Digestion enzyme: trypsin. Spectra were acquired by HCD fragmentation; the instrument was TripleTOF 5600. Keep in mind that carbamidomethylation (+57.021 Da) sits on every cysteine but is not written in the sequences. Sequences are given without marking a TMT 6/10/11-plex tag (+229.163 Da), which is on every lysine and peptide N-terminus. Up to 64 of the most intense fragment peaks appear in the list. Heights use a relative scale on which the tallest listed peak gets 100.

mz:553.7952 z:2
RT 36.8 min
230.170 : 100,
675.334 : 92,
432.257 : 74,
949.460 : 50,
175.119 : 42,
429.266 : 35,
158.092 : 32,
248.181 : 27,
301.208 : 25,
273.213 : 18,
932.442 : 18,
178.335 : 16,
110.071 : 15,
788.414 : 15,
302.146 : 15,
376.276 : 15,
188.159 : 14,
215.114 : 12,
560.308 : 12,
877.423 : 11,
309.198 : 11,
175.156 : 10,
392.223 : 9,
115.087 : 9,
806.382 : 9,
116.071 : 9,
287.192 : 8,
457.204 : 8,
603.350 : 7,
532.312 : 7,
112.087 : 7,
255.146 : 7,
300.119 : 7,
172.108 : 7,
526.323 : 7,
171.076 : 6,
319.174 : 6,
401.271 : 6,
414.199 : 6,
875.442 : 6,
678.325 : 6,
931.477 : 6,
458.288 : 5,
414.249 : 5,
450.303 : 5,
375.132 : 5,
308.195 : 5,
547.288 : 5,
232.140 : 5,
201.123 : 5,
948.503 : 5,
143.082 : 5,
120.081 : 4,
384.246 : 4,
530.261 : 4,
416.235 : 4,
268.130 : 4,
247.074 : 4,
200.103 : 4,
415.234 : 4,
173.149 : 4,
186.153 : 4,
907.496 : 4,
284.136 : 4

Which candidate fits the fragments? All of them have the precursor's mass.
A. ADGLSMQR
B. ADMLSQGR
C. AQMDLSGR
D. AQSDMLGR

Choice C, AQMDLSGR. In terms of matched b and y ions, the counts are 4 for A, 7 for B, 13 for C and 7 for D.

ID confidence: secure, 99%
Fragment annotation:
- y1, 175.119
- y2, 232.140
- y3, 319.174
- y4, 432.257
- y5, 547.288
- y6, 678.325
- y7, 806.382
- b1, 301.208
- b2, 429.266
- b3, 560.308
- b4, 675.334
- b5, 788.414
- b6, 875.442
- y1-NH3, 158.092
- y2-NH3, 215.114
- y3-NH3, 302.146
- y4-H2O, 414.249
- y4-NH3, 415.234
- y5-NH3, 530.261
- a1, 273.213
- a2, 401.271
- a3, 532.312
- int. LS, 201.123
- int. MD, 247.074
- int. QMD, 375.132
- imm. R-NH3, 112.087
- tag ion, 230.170